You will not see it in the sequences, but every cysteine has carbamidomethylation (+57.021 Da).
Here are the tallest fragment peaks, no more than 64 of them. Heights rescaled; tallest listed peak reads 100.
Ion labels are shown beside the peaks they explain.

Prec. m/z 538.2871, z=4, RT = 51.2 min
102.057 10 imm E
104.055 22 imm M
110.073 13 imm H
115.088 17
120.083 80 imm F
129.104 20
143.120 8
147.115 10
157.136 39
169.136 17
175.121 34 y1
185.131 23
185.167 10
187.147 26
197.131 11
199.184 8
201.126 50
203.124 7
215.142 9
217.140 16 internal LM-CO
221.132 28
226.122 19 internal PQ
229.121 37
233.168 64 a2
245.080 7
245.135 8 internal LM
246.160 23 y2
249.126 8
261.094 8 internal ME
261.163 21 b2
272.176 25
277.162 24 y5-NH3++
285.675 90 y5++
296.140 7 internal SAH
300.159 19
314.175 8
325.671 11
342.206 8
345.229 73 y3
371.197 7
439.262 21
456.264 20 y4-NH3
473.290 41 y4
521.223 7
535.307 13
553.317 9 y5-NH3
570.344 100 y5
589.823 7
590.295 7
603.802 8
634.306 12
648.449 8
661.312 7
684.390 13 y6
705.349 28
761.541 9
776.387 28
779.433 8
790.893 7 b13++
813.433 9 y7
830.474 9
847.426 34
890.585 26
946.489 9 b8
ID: LFSAHFDKFLMENPQVAR
Posterior probability: 99%
Theoretical neutral mass: 2149.0779 Da | Precursor error: +19.2 ppm | Matched intensity: 53% | Bonds covered: 9 of 17 | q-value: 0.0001 | Precursor neutral mass: 2149.119 Da

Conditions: The protein sample was treated with trypsin for digestion. The peptide ions were fragmented by HCD; the mass spectrometer was Q Exactive HF-X.